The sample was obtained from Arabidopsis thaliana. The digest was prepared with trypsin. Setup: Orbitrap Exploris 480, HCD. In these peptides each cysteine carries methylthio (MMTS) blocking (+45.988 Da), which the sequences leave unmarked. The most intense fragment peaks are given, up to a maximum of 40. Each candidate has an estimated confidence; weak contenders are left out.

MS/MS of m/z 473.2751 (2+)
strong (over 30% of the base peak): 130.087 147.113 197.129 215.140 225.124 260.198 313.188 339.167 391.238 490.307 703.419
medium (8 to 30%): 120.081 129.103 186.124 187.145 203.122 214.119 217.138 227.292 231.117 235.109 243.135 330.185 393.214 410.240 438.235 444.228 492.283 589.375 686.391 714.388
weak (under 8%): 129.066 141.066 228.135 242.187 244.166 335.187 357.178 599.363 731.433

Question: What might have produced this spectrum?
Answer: ELNVVMIK
Confidence: 99%

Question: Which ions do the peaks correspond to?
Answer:
- y1-H2O, 129.103
- y1-NH3, 130.087
- y1, 147.113
- NV-CO internal, 186.124
- VM-CO internal, 203.122
- NV internal, 214.119
- a2, 215.140
- b2-H2O, 225.124
- LN internal, 228.135
- VM internal, 231.117
- y2-H2O, 242.187
- b2, 243.135
- y2, 260.198
- NVV internal, 313.188
- VVM internal, 330.185
- b3-H2O, 339.167
- b3, 357.178
- y3, 391.238
- b4-H2O, 438.235
- NVVM internal, 444.228
- y4, 490.307
- y5, 589.375
- y6-NH3, 686.391
- y6, 703.419

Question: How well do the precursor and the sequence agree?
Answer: The calculated m/z equals 473.2755; accordingly, the error equals -0.9 ppm.

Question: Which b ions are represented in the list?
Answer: b2 and b3.

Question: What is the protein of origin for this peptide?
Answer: Large ribosomal subunit protein uL3c (RPL3A, Q9SKX4), residues 238 to 245; the same sequence is also encoded elsewhere (other genes: 1).

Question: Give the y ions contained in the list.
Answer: y1, y2, y3, y4, y5 and y6.